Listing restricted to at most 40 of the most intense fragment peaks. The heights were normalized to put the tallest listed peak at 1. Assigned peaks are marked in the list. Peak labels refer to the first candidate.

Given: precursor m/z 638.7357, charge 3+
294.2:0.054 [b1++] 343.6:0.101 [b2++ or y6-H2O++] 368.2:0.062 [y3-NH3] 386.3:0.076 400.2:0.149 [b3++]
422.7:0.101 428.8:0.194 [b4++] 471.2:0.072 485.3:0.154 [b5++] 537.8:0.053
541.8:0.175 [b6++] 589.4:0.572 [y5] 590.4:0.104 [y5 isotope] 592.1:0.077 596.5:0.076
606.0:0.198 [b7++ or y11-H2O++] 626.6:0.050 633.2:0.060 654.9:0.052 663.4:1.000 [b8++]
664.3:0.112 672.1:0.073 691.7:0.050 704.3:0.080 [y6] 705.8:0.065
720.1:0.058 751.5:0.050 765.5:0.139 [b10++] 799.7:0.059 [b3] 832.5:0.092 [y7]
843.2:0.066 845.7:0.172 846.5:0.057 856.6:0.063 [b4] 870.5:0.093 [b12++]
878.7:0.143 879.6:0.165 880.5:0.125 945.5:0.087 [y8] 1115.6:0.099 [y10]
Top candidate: [+229.1629]-K[+229.1629]VIGILQDGFPIR (99%)
Modifications: a TMT 6/10/11-plex tag on the N-terminus and a TMT 6/10/11-plex tag on K1
Calculated mass: 1913.1868 Da
Precursor mass error: -0.8 ppm
Matched intensity: 66%
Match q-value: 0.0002

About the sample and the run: Sample origin: Homo sapiens. The proteins had been digested by trypsin. Acquisition details: instrument Orbitrap Fusion Lumos, fragmentation CID. Fragment m/z values are accurate only to about 0.5.